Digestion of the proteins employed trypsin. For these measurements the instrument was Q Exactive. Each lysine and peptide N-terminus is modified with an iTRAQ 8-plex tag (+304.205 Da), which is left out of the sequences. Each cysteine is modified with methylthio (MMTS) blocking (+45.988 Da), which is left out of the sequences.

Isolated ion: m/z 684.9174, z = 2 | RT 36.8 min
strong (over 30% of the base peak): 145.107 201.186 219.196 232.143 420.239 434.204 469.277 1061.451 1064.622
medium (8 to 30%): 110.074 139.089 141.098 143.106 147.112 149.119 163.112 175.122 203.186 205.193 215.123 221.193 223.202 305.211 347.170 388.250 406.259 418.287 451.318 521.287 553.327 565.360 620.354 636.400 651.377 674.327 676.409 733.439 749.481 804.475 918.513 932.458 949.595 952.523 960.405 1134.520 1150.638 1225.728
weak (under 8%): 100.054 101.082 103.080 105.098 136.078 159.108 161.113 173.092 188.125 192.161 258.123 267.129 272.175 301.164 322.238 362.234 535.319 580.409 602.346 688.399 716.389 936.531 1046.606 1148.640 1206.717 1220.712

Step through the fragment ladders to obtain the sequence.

Taking the precursor at m/z 684.9174 with its charge of 2+, we get a neutral mass of 1367.820 Da.

y ions read from the C-terminal end; the starting point is water plus a proton (19.018):
y1 451.318: +432.300 = K(+304.21)
y2 565.360: +114.042 = N
y3 636.400: +71.040 = A
y4 749.481: +113.081 = L/I
y6 949.595: +200.114 = tentatively L/I + S, or T + V, order unknown
Subtracting the last y ion from MH+: 419.23 = D with the terminal +304.21

Reading from the N-terminal end, the b series starts at a proton (1.007):
b1 420.239: +419.232 = D with the terminal +304.21
b2 521.287: +101.048 = T
b3 620.354: +99.067 = V
b4 733.439: +113.085 = L/I
b5 804.475: +71.036 = A
b6 918.513: +114.038 = N
What is left from the last b ion to MH+ less water: 432.30 = K(+304.21)

It matches DTVLANK, which is 1367.823 Da by calculation. The masses do not tell L from I, so that choice is not read from the ladders.

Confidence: high
Peak assignments:
  305.211 whole tag
  420.239 b_1
  451.318 y_1
  521.287 b_2
  565.360 y_2
  602.346 b_3-H2O
  620.354 b_3
  636.400 y_3
  676.409 precursor-NH3++
  733.439 b_4
  749.481 y_4
  804.475 b_5
  918.513 b_6
  949.595 y_6